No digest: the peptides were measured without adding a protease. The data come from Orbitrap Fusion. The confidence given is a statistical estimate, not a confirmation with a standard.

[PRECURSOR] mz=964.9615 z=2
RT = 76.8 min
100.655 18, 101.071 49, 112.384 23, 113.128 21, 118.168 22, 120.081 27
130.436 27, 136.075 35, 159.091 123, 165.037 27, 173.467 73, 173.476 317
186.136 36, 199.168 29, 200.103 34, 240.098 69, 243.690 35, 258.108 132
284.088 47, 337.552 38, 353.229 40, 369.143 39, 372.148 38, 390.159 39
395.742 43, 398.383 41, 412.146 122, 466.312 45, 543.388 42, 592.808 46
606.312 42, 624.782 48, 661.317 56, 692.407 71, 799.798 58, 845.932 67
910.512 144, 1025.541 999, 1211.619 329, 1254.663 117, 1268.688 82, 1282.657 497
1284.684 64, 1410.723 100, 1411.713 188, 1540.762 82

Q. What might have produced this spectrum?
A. VPRLPEFADWAQEQGDA
Reliability: confident, 99%
Alternatives: -

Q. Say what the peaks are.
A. 101.071 [imm Q] | 120.081 [imm F] | 159.091 [imm W] | 200.103 [int(AQ)] | 240.098 [int(QE-H2O)] | 258.108 [int(QE)] | 353.229 [b(3)] | 372.148 [y(4)-H2O] | 390.159 [y(4)] | 466.312 [b(4)] | 606.312 [b(10) 2+] | 692.407 [b(6)] | 910.512 [b(8)] | 1025.541 [b(9)] | 1211.619 [b(10)] | 1254.663 [a(11)] | 1282.657 [b(11)] | 1410.723 [b(12)]

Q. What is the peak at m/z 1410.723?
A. mz=1410.723; ion=b(12); description=the first 12 residues (VPRLPEFADWAQ), charge 1+

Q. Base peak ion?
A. The peak at m/z 1025.541 belongs to b(9), i.e. the first 9 residues (VPRLPEFAD), charge 1+.